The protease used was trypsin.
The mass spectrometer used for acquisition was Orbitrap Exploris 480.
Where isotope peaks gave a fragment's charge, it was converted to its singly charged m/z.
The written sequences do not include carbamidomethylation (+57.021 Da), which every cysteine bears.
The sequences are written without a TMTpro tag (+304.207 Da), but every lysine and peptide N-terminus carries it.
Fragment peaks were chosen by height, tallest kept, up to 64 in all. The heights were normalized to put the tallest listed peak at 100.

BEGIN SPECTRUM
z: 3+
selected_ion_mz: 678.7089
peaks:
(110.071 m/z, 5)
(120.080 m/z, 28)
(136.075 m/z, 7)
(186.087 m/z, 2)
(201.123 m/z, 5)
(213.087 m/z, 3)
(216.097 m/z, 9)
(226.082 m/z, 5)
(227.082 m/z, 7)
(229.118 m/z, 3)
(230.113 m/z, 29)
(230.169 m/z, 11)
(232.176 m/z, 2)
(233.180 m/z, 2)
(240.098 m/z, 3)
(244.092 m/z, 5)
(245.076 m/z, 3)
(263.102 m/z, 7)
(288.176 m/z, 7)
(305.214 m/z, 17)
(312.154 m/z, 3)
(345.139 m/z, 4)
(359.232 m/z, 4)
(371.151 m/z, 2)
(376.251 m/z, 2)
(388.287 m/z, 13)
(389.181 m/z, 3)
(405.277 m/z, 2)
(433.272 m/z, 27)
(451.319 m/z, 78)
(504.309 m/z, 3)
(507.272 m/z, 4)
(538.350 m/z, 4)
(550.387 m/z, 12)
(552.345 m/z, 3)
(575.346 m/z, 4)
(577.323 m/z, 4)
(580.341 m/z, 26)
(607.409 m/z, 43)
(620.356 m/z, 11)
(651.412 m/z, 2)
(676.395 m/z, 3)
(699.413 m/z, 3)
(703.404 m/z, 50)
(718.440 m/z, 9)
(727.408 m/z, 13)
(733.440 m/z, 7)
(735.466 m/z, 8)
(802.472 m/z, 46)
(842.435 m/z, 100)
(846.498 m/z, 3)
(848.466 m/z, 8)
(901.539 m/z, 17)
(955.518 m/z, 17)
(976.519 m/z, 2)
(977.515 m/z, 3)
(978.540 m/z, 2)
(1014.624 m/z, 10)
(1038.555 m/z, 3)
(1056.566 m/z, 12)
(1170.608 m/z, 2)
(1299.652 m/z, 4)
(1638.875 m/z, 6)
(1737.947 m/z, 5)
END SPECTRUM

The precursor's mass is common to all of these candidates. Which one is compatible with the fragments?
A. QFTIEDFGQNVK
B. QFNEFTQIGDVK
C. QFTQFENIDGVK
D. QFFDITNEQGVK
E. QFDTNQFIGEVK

D
Matches among the b and y ions: 5 for A, 4 for B, 5 for C, 12 for D and 4 for E.

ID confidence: secure
Peak annotations:
m/z 120.080: immonium F
m/z 186.087: int QG
m/z 201.123: int DI-28
m/z 216.097: int TN
m/z 226.082: int NE-18
m/z 229.118: int DI
m/z 244.092: int NE
m/z 263.102: int FD
m/z 305.214: whole tag
m/z 345.139: int TNE
m/z 405.277: a1
m/z 433.272: b1
m/z 451.319: y1
m/z 550.387: y2
m/z 552.345: a2
m/z 580.341: b2
m/z 607.409: y3
m/z 699.413: a3
m/z 718.440: y4-17
m/z 727.408: b3
m/z 735.466: y4
m/z 842.435: b4
m/z 846.498: y5-18
m/z 955.518: b5
m/z 1038.555: b6-18
m/z 1056.566: b6
m/z 1170.608: b7
m/z 1299.652: b8